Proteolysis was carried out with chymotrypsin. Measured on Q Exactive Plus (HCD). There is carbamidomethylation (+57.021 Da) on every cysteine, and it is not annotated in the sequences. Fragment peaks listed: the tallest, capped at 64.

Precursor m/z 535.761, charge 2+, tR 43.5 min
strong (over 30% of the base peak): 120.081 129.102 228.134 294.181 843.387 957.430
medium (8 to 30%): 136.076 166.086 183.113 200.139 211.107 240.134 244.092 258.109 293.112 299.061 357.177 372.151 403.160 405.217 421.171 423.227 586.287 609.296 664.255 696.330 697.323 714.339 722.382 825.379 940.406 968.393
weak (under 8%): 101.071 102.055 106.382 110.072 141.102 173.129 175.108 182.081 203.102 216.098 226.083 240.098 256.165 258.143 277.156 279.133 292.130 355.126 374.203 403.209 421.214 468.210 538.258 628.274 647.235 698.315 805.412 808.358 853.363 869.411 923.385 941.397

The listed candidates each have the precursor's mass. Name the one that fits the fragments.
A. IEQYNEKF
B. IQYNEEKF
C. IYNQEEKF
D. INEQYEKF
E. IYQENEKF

(D)

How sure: very strong
Fragment assignments: 101.071 [Q immonium] | 102.055 [E immonium] | 120.081 [F immonium] | 136.076 [Y immonium] | 166.086 [y1+] | 200.139 [a2+] | 211.107 [b2-NH3+] | 216.098 [int. NE-CO] | 226.083 [int. NE-H2O] | 228.134 [b2+] | 240.098 [int. EQ-H2O] | 240.134 [int. EK-H2O] | 244.092 [int. NE] | 258.109 [int. EQ] | 258.143 [int. EK] | 277.156 [y2-NH3+] | 292.130 [int. QY] | 293.112 [int. YE] | 294.181 [y2+] | 357.177 [b3+] | 372.151 [int. NEQ] | 403.160 [int. EQY-H2O] | 405.217 [y3-H2O+] | 421.171 [int. EQY] | 423.227 [y3+] | 468.210 [b4-NH3+] | 586.287 [y4+] | 696.330 [y5-H2O+] | 697.323 [y5-NH3+] | 714.339 [y5+] | 825.379 [y6-H2O+] | 843.387 [y6+] | 940.406 [y7-NH3+] | 957.430 [y7+]